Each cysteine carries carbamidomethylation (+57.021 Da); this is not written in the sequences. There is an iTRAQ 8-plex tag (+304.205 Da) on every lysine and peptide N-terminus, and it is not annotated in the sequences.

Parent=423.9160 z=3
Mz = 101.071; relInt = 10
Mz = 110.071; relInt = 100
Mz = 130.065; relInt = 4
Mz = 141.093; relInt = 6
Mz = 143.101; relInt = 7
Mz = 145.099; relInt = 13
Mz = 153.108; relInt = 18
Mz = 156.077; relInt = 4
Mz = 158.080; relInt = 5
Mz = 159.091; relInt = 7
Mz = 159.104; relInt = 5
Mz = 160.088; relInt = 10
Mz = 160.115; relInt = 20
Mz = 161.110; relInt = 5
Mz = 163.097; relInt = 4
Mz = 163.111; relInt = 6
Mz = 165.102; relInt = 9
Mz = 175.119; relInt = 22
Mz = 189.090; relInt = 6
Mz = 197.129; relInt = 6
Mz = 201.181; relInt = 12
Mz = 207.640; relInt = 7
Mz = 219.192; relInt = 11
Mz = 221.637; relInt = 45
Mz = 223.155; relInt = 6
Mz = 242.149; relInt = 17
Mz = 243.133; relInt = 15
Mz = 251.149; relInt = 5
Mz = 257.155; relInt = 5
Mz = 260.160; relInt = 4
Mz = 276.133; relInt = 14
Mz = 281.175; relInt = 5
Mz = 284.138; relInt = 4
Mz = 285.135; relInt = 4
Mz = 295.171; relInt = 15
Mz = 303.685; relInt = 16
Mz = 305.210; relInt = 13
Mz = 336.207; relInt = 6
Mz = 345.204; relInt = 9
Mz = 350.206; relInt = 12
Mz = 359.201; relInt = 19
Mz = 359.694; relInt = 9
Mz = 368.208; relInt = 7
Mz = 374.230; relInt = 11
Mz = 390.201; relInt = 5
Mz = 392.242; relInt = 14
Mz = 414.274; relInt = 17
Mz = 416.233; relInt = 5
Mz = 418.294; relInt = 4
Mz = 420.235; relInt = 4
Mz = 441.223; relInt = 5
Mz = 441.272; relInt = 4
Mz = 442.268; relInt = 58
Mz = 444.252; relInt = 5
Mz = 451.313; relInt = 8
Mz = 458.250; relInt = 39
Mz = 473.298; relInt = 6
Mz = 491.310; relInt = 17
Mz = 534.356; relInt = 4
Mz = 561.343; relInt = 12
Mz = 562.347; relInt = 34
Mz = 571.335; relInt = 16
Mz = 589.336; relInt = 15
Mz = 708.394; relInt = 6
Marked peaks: 110.071 = immonium H, 458.250 = y3+, 562.347 = b3+, 175.119 = y1+, 491.310 = b2+, 571.335 = y4+, 392.242 = b1+, 305.210 = tag ion, 350.206 = b4++, 159.091 = immonium W, 708.394 = y5+, 473.298 = b2-H2O+, 441.223 = y3-NH3+, 534.356 = a3+
Peptide matches:
#1 SVAHLPWR (0.99)
Molecular formula: C52[13C]7H92N17[15N]O13
Calculated monoisotopic mass: 1268.7296 Da
Intensity explained: 36%
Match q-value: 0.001
Source protein: Putative cleft lip and palate transmembrane protein 1-like (C7M84_004610, A0A3R7PMI9)
Protein's organism: Penaeus vannamei
Observed mass: 1268.726 Da
Order taken from the database: P6-W7

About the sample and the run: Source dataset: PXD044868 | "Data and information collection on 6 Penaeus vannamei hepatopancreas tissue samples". Sample origin: Penaeus vannamei. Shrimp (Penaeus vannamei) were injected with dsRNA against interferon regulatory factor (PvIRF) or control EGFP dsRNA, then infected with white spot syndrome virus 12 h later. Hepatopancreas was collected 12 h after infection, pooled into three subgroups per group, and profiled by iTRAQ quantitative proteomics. Sample details: material: hepatopancreas; treatment: white spot syndrome virus infection; time: 12 h post infection. The sample was digested using trypsin. Recorded on Q Exactive HF.